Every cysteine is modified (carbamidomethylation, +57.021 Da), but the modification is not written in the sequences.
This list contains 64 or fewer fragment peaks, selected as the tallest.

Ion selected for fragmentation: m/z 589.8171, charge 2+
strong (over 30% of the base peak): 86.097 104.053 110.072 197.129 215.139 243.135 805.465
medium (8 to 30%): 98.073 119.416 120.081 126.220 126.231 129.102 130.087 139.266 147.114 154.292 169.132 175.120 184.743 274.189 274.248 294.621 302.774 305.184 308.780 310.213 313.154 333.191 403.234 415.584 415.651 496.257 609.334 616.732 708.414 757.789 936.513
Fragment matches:
m/z 215.139: a2
m/z 86.097: L/I immonium
m/z 104.053: M immonium
m/z 243.135: b2
m/z 197.129: internal PV
m/z 805.465: y6
m/z 403.234: y6²⁺
m/z 147.114: y1
m/z 169.132: internal PV-CO
m/z 609.334: y4
m/z 496.257: y3
m/z 310.213: internal PVL
m/z 333.191: y2
m/z 936.513: y7
m/z 708.414: y5
m/z 130.087: y1-NH3
m/z 129.102: y1-H2O
Candidates: {"ELMPVLYWK": "very high, 99%"}
Modified residues: none
Monoisotopic mass: 1177.6206 Da
Mass error: -0.8 ppm
Share of listed intensity explained: 63%
Backbone bonds with an ion: 7 of 8
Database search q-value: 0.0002
From protein: Sulfide:quinone oxidoreductase, mitochondrial (Sqor, Q9VZF6)
Taxon: Drosophila melanogaster
Order not fixed by the main ion series: E1-L2

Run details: Organism of origin: Drosophila melanogaster. Sample conditions: material: flight muscle. The digesting enzyme was trypsin. Peptides were fragmented with HCD and the spectra were recorded on Q Exactive HF.